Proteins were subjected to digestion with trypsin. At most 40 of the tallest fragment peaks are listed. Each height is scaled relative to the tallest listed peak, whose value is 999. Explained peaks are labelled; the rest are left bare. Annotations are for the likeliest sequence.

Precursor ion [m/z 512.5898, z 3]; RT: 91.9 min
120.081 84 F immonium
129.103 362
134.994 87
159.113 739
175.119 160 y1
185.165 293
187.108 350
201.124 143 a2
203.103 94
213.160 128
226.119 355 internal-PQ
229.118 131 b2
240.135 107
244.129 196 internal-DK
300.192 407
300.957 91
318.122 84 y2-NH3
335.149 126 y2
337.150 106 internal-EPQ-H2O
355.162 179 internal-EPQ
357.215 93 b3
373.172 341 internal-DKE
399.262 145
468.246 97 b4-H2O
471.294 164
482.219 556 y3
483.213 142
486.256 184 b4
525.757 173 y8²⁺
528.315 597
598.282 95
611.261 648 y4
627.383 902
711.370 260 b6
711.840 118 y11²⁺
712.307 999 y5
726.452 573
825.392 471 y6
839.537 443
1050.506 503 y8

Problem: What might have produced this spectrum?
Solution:
  IDKEPQLTEFC(+57.02)R 0.99
Another precursor seems to contribute: SVIVVGPNLK/2 at m/z 513.32, with b2 187.11, b3 300.19, b4 399.26, y4 471.29, y5 528.32, y6 627.38, y7 726.45, y8 839.54